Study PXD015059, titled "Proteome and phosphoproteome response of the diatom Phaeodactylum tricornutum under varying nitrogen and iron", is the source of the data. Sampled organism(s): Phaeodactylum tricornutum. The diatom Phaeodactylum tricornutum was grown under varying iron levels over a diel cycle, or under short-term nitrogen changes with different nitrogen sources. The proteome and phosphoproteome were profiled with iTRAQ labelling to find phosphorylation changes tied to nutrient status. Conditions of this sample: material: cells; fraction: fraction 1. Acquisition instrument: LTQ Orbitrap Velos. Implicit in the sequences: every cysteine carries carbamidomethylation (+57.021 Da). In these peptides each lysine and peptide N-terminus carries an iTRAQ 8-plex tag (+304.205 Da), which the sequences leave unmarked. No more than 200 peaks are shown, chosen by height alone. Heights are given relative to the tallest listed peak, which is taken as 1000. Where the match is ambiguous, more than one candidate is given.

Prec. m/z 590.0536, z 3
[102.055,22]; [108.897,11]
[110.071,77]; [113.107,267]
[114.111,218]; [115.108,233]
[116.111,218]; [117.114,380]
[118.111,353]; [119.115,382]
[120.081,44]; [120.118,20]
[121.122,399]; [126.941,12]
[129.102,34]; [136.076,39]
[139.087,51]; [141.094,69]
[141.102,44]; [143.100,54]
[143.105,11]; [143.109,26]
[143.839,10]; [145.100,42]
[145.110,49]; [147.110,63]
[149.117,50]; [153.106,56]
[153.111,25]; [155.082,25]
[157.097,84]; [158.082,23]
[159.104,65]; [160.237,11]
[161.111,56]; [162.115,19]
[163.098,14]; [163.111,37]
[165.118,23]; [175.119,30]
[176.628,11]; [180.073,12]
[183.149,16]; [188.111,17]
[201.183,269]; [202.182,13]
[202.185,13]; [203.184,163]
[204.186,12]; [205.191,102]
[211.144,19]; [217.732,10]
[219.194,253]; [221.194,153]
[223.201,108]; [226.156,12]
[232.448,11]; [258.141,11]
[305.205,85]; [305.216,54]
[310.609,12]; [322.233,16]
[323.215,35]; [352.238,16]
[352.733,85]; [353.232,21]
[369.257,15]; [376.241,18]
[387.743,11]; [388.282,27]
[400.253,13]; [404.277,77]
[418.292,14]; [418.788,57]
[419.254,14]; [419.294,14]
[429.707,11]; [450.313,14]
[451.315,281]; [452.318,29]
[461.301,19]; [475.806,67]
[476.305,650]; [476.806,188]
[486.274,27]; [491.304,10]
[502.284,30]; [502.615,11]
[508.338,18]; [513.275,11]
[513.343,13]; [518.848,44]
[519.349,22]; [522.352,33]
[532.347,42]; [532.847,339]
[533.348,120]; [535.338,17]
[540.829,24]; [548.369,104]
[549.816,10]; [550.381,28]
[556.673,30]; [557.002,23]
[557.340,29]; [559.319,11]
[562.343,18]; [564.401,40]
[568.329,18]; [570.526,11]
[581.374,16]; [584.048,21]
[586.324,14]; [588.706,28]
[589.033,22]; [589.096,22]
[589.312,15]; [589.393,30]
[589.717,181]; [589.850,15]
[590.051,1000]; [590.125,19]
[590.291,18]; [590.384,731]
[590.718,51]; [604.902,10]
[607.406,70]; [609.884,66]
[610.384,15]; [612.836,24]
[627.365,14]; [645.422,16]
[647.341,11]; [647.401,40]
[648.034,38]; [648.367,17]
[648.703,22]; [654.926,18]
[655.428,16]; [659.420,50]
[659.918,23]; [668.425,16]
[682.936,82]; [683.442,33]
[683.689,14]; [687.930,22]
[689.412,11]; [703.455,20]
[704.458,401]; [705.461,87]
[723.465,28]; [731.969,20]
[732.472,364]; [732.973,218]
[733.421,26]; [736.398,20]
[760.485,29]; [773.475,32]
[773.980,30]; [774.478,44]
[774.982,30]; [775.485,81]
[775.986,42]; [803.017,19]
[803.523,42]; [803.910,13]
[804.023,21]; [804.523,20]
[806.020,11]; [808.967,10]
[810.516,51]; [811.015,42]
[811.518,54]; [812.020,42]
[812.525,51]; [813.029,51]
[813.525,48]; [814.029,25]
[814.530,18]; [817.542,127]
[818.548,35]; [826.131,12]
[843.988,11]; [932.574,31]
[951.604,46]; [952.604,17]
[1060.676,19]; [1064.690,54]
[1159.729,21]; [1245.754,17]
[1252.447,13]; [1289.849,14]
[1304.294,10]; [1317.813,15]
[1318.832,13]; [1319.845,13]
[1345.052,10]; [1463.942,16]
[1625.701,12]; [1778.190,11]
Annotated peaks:
y1 +K 451.315
y2 +V 550.381
y3 +G 607.406
y4 +P 704.458
y4^2+ 352.733
y5 +L 817.542
y6 +D 932.574
y7^2+ +K 682.936
b1 +V 404.277
b2^2+ +K 418.788
b3 +D 951.604
b3^2+ 476.305
b4 +L 1064.690
b4^2+ 532.847
b5^2+ +P 581.374
b6^2+ +G 609.884
b7^2+ +V 659.420
y3-18 589.393
parent-18^3+ 584.048
parent^3+ 590.051
cleaved tag 305.216
reporter 113.107
reporter 114.111
reporter 115.108
reporter 116.111
reporter 117.114
reporter 118.111
reporter 119.115
reporter 120.118
reporter 121.122
y4^2+ iso1 353.232
b2^2+ iso1 419.294
y1 iso1 452.318
b3^2+ iso1 476.806
b4^2+ iso1 533.348
parent^3+ iso1 590.384
parent^3+ iso2 590.718
b6^2+ iso1 610.384
b7^2+ iso1 659.918
y7^2+ iso1 683.442
y4 iso1 705.461
y5 iso1 818.548
b3 iso1 952.604
Interpretation: VKDLPGVK
Confidence: near certain
Also possible: none in contention
Monoisotopic mass: 1767.1386 Da
Error: +0.2 ppm
Bond coverage: 7 of 7